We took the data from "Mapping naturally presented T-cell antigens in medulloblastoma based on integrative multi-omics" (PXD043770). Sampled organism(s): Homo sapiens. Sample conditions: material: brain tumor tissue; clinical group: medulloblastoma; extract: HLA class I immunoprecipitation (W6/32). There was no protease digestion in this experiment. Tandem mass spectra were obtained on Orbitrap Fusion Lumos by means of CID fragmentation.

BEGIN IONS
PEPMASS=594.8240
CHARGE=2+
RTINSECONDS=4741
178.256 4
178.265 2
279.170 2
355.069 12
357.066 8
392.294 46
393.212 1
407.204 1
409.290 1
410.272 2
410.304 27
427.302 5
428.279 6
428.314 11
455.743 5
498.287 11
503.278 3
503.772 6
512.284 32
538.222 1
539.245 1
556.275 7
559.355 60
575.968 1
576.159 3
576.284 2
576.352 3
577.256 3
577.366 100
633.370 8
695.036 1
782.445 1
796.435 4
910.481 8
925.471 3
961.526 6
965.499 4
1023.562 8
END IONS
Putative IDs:
1) SYRIIYNLF (confidence 0.99)
Modified residues: none; Calculated mass: 1187.6339 Da; Backbone bonds with an ion: 5 of 8; Protein's organism: Homo sapiens; Order taken from the database: S1-R3
Peak assignments: 279.170 y2 +LF; 393.212 y3 +N; 556.275 y4 +Y; 782.445 y6 +II; 407.204 b3 +SYR; 633.370 b5 +II; 796.435 b6 +Y; 910.481 b7 +N; 455.743 b7^2; 1023.562 b8 +L; 512.284 b8^2; 539.245 y4-17; 503.278 b8-18^2; 503.772 b8-17^2